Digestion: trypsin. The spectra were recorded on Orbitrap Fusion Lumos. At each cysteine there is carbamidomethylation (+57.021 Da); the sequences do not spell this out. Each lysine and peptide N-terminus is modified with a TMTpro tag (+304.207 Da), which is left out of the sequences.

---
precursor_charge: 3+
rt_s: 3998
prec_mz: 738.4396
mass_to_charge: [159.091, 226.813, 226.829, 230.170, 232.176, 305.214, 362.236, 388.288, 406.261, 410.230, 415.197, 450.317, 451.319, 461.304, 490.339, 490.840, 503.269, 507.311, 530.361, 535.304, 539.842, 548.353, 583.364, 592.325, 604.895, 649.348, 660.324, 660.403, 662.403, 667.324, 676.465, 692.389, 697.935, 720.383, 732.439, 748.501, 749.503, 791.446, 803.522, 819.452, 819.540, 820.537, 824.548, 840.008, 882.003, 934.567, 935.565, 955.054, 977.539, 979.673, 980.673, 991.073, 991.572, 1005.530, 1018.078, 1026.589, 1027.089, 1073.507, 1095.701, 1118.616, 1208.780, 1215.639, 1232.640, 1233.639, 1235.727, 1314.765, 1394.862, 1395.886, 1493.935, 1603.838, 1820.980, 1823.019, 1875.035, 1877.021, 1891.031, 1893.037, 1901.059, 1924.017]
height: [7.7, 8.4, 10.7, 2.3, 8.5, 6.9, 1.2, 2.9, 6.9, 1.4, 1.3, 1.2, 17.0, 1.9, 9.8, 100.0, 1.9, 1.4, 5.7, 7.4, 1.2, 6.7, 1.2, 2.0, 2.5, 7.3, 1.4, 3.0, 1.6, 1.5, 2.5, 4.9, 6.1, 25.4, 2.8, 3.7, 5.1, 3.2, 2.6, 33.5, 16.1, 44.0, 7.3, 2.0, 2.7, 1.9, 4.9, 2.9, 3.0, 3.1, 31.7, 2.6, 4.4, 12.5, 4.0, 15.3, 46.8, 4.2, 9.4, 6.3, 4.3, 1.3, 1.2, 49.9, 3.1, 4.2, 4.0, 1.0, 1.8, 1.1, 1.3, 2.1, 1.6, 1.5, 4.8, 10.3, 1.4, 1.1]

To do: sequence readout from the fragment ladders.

Precursor m/z 738.4396 at 3+ works out to 2212.297 Da neutral mass.

Series: y; read from: C-terminus; start: water plus a proton (19.018):
y1 451.319: +432.301 = K(+304.21)
y3 980.673: +529.354 = a gap, perhaps K(+304.21) + P
y4 1095.701: +115.028 = D
y5 1208.780: +113.079 = L/I
y6 1394.862: +186.082 = W
y7 1493.935: +99.073 = V
Beyond the last y ion, up to the whole peptide (MH+): 719.37 = an unassigned stretch

The b ions, taken from the N-terminus, build up from a proton (1.007):
b1 406.261: +405.254 = T with the terminal +304.21
b2 535.304: +129.043 = E
b3 592.325: +57.021 = G
b4 649.348: +57.023 = G
b5 720.383: +71.035 = A
b6 819.452: +99.069 = V
b7 1005.530: +186.078 = W
b8 1118.616: +113.086 = L/I
b9 1233.639: +115.023 = D
Mass difference, last b ion to MH+ minus H2O: 961.65 = an unassigned stretch

The steps fix TEGGAVWLD<529.354>K, where a mass stands for residues that they leave open. L = Leu or Ile.

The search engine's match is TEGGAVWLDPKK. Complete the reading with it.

The gap of 529.354 is PK(+304.21), calculated 529.355.
Peptide mass: 2212.304 Da (calculated).

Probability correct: 0.99
Annotated peaks: imm W 159.09 | whole tag 305.21 | b(1) 406.26 | int WLD 415.20 | y(1) 451.32 | y(3)^2 490.84 | a(2) 507.31 | int PK 530.36 | b(2) 535.30 | y(4)-NH3^2 539.84 | y(4)^2 548.35 | b(3) 592.33 | y(5)^2 604.90 | b(4) 649.35 | a(5) 692.39 | y(6)^2 697.94 | b(5) 720.38 | prec-H2O^3 732.44 | b(6) 819.45 | y(10)^2 840.01 | b(11)^2 882.00 | a(7) 977.54 | y(3) 980.67 | b(7) 1005.53 | y(4) 1095.70 | b(8) 1118.62 | y(5) 1208.78 | b(9)-H2O 1215.64 | b(9) 1233.64 | y(6) 1394.86 | y(7) 1493.94